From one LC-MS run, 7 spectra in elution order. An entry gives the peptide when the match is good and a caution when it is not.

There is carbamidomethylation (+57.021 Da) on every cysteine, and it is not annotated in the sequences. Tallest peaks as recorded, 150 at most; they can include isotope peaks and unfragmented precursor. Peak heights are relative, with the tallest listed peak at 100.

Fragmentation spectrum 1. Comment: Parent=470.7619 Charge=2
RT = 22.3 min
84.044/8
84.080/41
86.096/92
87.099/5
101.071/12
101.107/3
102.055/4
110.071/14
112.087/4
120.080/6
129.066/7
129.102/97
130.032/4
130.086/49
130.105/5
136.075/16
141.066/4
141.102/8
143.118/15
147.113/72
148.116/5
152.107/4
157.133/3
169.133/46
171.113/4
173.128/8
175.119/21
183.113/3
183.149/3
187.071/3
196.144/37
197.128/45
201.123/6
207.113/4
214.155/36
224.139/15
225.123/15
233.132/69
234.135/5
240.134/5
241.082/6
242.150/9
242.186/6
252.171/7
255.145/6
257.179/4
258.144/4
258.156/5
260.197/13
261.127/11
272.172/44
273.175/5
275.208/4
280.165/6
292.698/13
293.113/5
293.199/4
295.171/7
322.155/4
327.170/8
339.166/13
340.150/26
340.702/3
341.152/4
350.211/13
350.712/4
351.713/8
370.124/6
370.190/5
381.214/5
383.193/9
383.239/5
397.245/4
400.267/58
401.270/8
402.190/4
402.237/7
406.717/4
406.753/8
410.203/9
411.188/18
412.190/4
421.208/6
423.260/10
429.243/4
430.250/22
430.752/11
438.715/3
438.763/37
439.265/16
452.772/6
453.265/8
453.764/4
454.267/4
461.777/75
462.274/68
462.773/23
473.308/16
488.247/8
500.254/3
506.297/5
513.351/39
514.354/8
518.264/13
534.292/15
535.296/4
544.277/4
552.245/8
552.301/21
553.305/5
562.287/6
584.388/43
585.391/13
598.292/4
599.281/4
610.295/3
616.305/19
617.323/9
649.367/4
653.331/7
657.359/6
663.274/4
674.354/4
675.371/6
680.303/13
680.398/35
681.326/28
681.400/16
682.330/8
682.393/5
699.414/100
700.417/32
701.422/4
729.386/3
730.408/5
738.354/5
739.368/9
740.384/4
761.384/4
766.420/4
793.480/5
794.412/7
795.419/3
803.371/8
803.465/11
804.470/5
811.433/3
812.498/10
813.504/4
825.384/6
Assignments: 147.11 y1 +K; 260.20 y2 +I; 423.26 y3 +Y; 552.30 y4 +E; 680.40 y5 +K; 340.70 y5++; 793.48 y6 +I; 397.25 y6++; 261.13 b2 +M(ox)I; 518.26 b4 +KE; 681.33 b5 +Y; 794.41 b6 +I; 129.10 y1-H2O; 130.09 y1-NH3; 242.19 y2-H2O; 534.29 y4-H2O; 197.13 b2-CH4SO; 454.27 b4-CH4SO; 500.25 b4-H2O; 730.41 b6-CH4SO; 233.13 a2; 653.33 a5; 766.42 a6; 438.76 p-CH4SO++; 421.21 KEY internal; 84.04 immonium E-H2O; 84.08 immonium K-NH3; 86.10 immonium L/I; 101.11 immonium K; 102.06 immonium E; 136.08 immonium Y; 87.10 immonium L/I iso1; 130.11 y1-H2O iso1; 148.12 y1 iso1; 234.14 a2 iso1; 439.27 p-CH4SO++ iso1; 535.30 y4-H2O iso1; 553.31 y4 iso1; 681.40 y5 iso1; 682.33 b5 iso1; 795.42 b6 iso1
Candidate peptides:
* M(ox)IKEYIK, probability 99%
Likely interfering peptide: QLDAIKPR [z=2] - 175.12 y1; 242.15 b2; 272.17 y2; 400.27 y3; 513.35 y4; 584.39 y5; 699.41 y6; 812.50 y7

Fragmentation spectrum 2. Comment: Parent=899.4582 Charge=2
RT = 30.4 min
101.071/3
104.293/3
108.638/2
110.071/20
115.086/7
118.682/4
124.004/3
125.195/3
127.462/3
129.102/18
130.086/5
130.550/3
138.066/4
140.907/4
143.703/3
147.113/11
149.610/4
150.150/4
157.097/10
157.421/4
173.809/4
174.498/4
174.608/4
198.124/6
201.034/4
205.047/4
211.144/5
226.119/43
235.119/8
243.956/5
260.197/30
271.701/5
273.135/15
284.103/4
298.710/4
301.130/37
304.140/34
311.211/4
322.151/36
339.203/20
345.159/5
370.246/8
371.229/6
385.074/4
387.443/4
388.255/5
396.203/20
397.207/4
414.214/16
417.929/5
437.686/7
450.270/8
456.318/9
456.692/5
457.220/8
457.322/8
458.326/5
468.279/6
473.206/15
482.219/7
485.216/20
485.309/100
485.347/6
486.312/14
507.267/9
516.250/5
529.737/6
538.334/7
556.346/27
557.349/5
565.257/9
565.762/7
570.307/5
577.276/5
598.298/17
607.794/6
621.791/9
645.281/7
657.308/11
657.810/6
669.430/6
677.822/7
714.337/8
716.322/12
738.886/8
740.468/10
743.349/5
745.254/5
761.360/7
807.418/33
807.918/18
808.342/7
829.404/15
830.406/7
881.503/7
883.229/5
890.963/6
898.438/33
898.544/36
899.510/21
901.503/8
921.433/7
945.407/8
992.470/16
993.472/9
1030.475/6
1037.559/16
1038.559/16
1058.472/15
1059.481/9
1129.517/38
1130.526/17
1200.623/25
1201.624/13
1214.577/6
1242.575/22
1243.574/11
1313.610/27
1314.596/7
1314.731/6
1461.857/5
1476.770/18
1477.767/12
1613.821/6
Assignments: 147.11 y1 +K; 260.20 y2 +L; 388.26 y3 +Q; 485.31 y4 +P; 556.35 y5 +A; 669.43 y6 +L; 740.47 y7 +A; 1037.56 y9 +HC; 1200.62 y10 +Y; 1476.77 y12 +YL; 738.89 y12++; 1613.82 y13 +H; 807.42 y13++; 322.15 b3 +SPH; 485.22 b4 +Y; 598.30 b5 +L; 761.36 b6 +Y; 1242.58 b10; 621.79 b10++; 1313.61 b11 +A; 657.31 b11++; 129.10 y1-H2O; 130.09 y1-NH3; 370.25 y3-H2O; 371.23 y3-NH3; 468.28 y4-NH3; 304.14 b3-H2O; 743.35 b6-H2O; 157.10 a2; 457.22 a4; 570.31 a5; 1214.58 a10; 198.12 PQ-CO internal; 226.12 PQ internal; 235.12 PH internal; 273.14 HY-CO internal; 301.13 HY internal; 339.20 PQL internal; 345.16 CAL internal; 414.21 HYL internal; 482.22 HCAL internal; 577.28 HYLY internal; 101.07 immonium Q; 110.07 immonium H; 486.31 y4 iso1; 557.35 y5 iso1; 657.81 b11++ iso1; 807.92 y13++ iso1; 1038.56 y9 iso1; 1201.62 y10 iso1; 1243.57 b10 iso1; 1477.77 y12 iso1
Candidate peptides:
* SPHYLYHCALAPQLK, probability 50%
* SPHYLYHCAIAPQLK, probability 50%
The sequence fits with Ile and with Leu.

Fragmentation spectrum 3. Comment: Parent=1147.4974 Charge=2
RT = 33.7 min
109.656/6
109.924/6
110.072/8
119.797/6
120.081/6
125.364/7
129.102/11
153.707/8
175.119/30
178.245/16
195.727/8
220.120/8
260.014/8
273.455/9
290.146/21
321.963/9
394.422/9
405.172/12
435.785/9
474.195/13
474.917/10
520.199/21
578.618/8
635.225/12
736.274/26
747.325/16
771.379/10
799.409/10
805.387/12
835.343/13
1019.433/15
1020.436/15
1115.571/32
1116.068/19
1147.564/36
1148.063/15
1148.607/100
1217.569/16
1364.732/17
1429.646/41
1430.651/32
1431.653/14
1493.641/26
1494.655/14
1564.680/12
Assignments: 175.12 y1 +R; 290.15 y2 +D; 405.17 y3 +D; 520.20 y4 +D; 635.23 y5 +D; 736.27 y6 +T; 835.34 y7 +V; 1493.64 y13; 747.33 y13++; 1564.68 y14 +A; 1019.43 y19++; 1217.57 y11-CH4SO; 1429.65 y13-CH4SO; 1430.65 y13-CH4SO iso1; 1431.65 y13-CH4SO iso2; 1494.66 y13 iso1
Candidate peptides:
* AANSGNTNAPDVVM(ox)TVTDDDDR, probability 90%

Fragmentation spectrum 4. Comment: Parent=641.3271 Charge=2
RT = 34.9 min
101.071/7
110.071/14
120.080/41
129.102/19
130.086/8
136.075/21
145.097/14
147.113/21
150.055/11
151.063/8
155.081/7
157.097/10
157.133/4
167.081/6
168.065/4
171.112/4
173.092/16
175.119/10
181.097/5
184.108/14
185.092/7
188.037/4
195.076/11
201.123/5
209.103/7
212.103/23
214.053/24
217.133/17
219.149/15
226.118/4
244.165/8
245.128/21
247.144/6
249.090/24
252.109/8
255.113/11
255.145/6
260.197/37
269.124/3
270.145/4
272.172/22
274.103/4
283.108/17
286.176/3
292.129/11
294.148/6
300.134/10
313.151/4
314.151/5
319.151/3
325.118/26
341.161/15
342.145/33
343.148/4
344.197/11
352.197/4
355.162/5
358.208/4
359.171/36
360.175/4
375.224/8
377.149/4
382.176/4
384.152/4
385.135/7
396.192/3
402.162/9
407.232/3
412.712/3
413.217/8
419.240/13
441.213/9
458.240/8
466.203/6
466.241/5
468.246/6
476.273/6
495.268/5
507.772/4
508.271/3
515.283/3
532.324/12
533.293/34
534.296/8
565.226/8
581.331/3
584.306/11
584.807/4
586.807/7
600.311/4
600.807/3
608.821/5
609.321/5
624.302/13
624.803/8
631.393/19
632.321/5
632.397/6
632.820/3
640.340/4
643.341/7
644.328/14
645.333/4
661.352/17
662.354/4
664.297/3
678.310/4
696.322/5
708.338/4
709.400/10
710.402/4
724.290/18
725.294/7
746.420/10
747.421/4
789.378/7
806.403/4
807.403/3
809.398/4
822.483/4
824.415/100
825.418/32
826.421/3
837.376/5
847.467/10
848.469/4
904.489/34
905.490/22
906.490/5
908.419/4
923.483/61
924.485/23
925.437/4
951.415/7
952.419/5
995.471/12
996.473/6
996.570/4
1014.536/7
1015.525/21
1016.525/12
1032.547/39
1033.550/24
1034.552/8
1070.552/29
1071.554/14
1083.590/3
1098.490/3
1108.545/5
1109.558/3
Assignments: 147.11 y1 +K; 260.20 y2 +L; 375.22 y3 +D; 476.27 y4 +T; 533.29 y5 +G; 661.35 y6 +Q; 824.42 y7 +Y; 412.71 y7++; 923.48 y8 +V; 1070.55 y9 +F; 584.31 y10++ +P; 212.10 b2 +NP; 359.17 b3 +F; 458.24 b4 +V; 129.10 y1-H2O; 130.09 y1-NH3; 515.28 y5-H2O; 643.34 y6-H2O; 644.33 y6-NH3; 806.40 y7-H2O; 195.08 b2-NH3; 341.16 b3-H2O; 342.15 b3-NH3; 441.21 b4-NH3; 184.11 a2; 632.32 p-H2O++; 217.13 PF-CO internal; 219.15 FV-CO internal; 245.13 PF internal; 247.14 FV internal; 274.10 GTD internal; 292.13 YQ internal; 344.20 PFV internal; 402.16 QGTD internal; 101.07 immonium Q; 120.08 immonium F; 136.08 immonium Y; 343.15 b3-NH3 iso1; 360.18 b3 iso1; 534.30 y5 iso1; 584.81 y10++ iso1; 632.82 p-H2O++ iso1; 645.33 y6-NH3 iso1; 662.35 y6 iso1; 807.40 y7-H2O iso1; 825.42 y7 iso1; 826.42 y7 iso2; 924.49 y8 iso1; 1071.55 y9 iso1
Candidate peptides:
* NPFVYQGTDLK, probability 99%

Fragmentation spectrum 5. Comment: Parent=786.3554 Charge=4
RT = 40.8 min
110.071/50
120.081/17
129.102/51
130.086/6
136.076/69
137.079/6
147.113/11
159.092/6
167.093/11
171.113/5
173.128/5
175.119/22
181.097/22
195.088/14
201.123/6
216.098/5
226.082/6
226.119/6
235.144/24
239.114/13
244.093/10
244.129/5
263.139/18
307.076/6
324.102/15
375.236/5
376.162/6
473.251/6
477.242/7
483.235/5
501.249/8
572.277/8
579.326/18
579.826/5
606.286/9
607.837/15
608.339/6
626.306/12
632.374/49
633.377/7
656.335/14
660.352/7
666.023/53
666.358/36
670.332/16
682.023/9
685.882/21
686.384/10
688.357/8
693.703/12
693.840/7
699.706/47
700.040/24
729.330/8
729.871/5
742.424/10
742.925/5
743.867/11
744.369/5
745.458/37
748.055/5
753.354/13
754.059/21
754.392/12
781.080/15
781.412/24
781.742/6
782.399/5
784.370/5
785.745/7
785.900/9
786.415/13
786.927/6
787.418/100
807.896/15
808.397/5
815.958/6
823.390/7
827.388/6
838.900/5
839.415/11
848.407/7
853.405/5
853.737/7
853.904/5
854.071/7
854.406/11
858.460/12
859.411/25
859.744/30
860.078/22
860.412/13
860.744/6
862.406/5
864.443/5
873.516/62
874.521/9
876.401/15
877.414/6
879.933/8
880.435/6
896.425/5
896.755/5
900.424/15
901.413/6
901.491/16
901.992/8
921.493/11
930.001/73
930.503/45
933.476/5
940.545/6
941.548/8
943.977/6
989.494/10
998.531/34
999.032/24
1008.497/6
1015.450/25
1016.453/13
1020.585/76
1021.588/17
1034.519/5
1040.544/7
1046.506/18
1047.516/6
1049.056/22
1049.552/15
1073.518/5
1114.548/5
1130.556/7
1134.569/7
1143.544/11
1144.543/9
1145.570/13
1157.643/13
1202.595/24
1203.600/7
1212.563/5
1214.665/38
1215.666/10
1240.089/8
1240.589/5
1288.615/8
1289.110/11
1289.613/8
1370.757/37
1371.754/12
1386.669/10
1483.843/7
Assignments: 175.12 y1 +R; 477.24 y4 +SQS; 606.29 y5 +E; 753.35 y6 +F; 900.42 y7 +F; 1015.45 y8 +D; 1143.54 y9 +K; 572.28 y9++; 1386.67 y12 +GSV; 693.84 y12++; 823.39 y14++ +CV; 879.93 y15++ +L; 943.98 y16++ +K; 1008.50 y17++ +E; 1240.09 y21++; 1288.62 y22++ +P; 859.41 y22+++; 324.10 b2 +YC; 120.08 immonium F; 136.08 immonium Y; 137.08 immonium Y iso1; 859.74 y22+++ iso1; 860.08 y22+++ iso2; 860.41 y22+++ iso3; 880.44 y15++ iso1; 1016.45 y8 iso1; 1144.54 y9 iso1; 1240.59 y21++ iso1; 1289.11 y22++ iso1; 1289.61 y22++ iso2
Candidate peptides:
* YCNEPGYNEEKLCVGSVKDFFESQSR, probability 99%
Likely interfering peptide: VYTHGGNFIGVGHFQIGSITVR [z=3] - 263.14 b2; 375.24 y3; 501.25 b4; 632.37 y6; 729.33 b7; 745.46 y7; 873.52 y8; 876.40 b8; 1020.59 y9; 1046.51 b10; 1145.57 b11; 1157.64 y10; 1202.60 b12; 1214.67 y11; 1370.76 y13; 1483.84 y14

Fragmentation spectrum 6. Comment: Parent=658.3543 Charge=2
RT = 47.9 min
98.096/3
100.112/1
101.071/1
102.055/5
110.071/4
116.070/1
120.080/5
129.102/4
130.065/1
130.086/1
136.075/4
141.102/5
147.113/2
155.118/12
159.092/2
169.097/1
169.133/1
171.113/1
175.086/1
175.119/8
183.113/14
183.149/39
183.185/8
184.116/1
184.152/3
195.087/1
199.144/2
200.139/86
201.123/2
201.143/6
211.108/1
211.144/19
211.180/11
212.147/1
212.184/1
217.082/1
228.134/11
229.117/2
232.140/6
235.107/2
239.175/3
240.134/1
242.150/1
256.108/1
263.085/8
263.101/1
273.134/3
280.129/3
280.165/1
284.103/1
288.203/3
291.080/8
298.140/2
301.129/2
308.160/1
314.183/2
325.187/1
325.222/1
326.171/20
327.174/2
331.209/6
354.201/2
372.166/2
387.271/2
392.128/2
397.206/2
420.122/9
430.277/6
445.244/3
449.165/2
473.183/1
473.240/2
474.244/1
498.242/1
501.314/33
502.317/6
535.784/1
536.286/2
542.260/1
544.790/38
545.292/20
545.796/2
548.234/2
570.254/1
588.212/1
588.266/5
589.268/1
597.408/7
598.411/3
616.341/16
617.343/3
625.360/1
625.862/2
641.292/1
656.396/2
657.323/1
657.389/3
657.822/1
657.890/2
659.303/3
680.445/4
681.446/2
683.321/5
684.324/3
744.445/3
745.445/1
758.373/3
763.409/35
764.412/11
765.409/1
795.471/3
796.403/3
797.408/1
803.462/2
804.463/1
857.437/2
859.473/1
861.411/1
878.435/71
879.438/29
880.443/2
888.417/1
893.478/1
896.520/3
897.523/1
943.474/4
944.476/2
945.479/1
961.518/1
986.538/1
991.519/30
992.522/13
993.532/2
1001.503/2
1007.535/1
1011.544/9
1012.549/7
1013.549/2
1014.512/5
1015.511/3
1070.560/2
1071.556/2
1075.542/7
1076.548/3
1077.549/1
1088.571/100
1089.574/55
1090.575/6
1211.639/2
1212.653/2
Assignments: 175.12 y1 +R; 232.14 y2 +G; 331.21 y3 +V; 430.28 y4 +V; 501.31 y5 +A; 616.34 y6 +D; 763.41 y7 +F; 878.44 y8 +D; 991.52 y9 +L; 1088.57 y10 +P; 544.79 y10++; 228.13 b2 +NI; 325.19 b3 +P; 314.18 y3-NH3; 861.41 y8-NH3; 1070.56 y10-H2O; 535.78 y10-H2O++; 211.11 b2-NH3; 308.16 b3-NH3; 200.14 a2; 171.11 AV internal; 183.15 IP-CO internal; 199.14 VV internal; 201.12 LD-CO internal; 211.14 IP internal; 229.12 LD internal; 235.11 DF-CO internal; 263.10 DF internal; 326.17 PLD internal; 449.17 DFDA internal; 473.24 PLDF internal; 588.27 PLDFD internal; 659.30 PLDFDA internal; 120.08 immonium F; 184.15 IP-CO internal iso1; 201.14 a2 iso1; 212.15 IP internal iso1; 327.17 PLD internal iso1; 474.24 PLDF internal iso1; 502.32 y5 iso1; 536.29 y10-H2O++ iso1; 545.29 y10++ iso1; 545.80 y10++ iso2; 589.27 PLDFD internal iso1; 617.34 y6 iso1; 764.41 y7 iso1; 765.41 y7 iso2; 879.44 y8 iso1; 880.44 y8 iso2; 992.52 y9 iso1; 993.53 y9 iso2; 1071.56 y10-H2O iso1; 1089.57 y10 iso1; 1090.58 y10 iso2
Candidate peptides:
* NIPLDFDAVVGR, probability 99%

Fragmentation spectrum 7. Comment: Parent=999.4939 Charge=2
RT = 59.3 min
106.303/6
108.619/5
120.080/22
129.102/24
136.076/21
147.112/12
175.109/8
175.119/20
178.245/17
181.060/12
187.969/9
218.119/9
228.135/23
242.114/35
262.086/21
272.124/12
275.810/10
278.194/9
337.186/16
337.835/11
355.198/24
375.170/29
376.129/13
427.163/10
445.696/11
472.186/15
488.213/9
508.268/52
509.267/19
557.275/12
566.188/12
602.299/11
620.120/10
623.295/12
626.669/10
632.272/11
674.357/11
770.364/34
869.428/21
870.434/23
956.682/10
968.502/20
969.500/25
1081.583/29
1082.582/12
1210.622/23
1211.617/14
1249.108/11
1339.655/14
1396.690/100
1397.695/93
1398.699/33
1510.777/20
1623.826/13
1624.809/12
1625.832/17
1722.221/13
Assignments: 175.12 y1 +R; 508.27 y3 +WF; 623.30 y4 +D; 770.36 y5 +F; 869.43 y6 +V; 968.50 y7 +V; 1081.58 y8 +I; 1210.62 y9 +E; 1339.66 y10 +E; 1396.69 y11 +G; 1623.83 y13 +NI; 228.14 b2 +LN; 375.17 b3 +M(ox); 602.30 b5 +NI; 472.19 b4-NH3; 262.09 NM(ox) internal; 376.13 NM(ox)N internal; 120.08 immonium F; 509.27 y3 iso1; 870.43 y6 iso1; 1082.58 y8 iso1; 1211.62 y9 iso1; 1397.70 y11 iso1; 1398.70 y11 iso2
Candidate peptides:
* LNM(ox)NIGEEIVVFDWFR, probability 99%

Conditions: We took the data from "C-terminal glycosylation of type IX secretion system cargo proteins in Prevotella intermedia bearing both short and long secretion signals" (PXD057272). The material is from Prevotella intermedia ATCC 25611 = DSM 20706. Conditions of this sample: strain: ATCC 25611; medium: brain-heart infusion and tryptic soy broth with hemin, vitamin K and cysteine; time: 24 h growth. Enzyme: trypsin. Instrument: Orbitrap Fusion Lumos.